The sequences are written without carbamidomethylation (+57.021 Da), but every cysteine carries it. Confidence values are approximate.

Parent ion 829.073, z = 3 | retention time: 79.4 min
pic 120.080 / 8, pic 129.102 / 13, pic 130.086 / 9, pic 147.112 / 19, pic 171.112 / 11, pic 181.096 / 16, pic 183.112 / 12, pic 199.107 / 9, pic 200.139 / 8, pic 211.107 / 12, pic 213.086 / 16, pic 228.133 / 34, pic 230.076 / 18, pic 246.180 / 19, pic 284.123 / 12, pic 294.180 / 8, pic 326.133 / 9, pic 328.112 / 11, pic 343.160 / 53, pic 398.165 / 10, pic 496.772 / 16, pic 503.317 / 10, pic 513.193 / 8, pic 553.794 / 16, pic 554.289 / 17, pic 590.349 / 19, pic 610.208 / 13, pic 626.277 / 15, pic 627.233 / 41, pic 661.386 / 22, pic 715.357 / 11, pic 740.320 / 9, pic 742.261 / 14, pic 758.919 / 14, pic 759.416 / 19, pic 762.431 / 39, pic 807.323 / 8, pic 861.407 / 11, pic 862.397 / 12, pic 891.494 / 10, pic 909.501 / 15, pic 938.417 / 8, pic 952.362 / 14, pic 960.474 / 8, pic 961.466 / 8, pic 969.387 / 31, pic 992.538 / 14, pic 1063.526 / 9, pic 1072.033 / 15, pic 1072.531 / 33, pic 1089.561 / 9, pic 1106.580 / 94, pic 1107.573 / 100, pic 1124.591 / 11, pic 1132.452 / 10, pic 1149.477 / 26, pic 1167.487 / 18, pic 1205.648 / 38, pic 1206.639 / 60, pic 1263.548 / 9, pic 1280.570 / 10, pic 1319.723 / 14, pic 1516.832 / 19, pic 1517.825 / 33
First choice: INDPDANNDPTLVNT[-18.0106]FTASSAVVK
Conf.: 90%
PTMs: dehydration on T15 | Formula: C107H169N29O39 | Matched intensity: 73% | Backbone bonds with an ion: 16 of 23 | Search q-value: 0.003
Identified fragments: {"y11": 1106.580, "b3": 343.160, "int. PDANND": 627.233, "y8": 762.431, "y12": 1205.648, "b2": 228.133, "y15 isotope": 1517.825, "y21 2+ isotope": 1072.531, "b9": 969.387, "b11-H2O": 1149.477, "y7": 661.386, "y15": 1516.832, "y15 2+ isotope": 759.416, "y2": 246.180, "y6": 590.349, "y1": 147.112, "int. ND": 230.076, "b11": 1167.487, "y10 2+": 496.772, "int. PT-H2O": 181.096, "y11 2+": 553.794, "int. DP": 213.086, "y21 2+": 1072.033, "y9": 909.501, "b6": 626.277, "b9-NH3": 952.362, "y10": 992.538, "y15 2+": 758.919, "y1-H2O": 129.102, "b2-NH3": 211.107, "int. PDA": 284.123, "int. DPD": 328.112, "int. AV": 171.112, "b12": 1280.570, "y9-H2O": 891.494, "y5": 503.317, "int. PDAN": 398.165, "int. PT": 199.107, "y11-NH3": 1089.561, "b3-NH3": 326.133, "b7": 740.320, "y1-NH3": 130.086, "b12-NH3": 1263.548, "y21-NH3 2+": 1063.526, "immonium F": 120.080, "a2": 200.139}

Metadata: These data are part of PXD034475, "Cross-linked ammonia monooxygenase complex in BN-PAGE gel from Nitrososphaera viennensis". In terms of species, the sample is from Nitrososphaera viennensis EN76. The study investigates the subunit composition and structure of the archaeal ammonia monooxygenase (AMO) complex. This dataset holds the in-gel DSSO cross-linking of the AMO band cut from a blue-native PAGE gel of Nitrososphaera viennensis membrane extracts, one sample measured with and without FAIMS at several compensation voltages. Sample details: strain: EN76; material: membrane protein complex (ammonia monooxygenase band); treatment: DSSO cross-linking; medium: freshwater medium with ammonium chloride and pyruvate, continuous culture; extract: DDM membrane extract, BN-PAGE band 7. Digest: trypsin. Instrument: Q Exactive HF, HCD.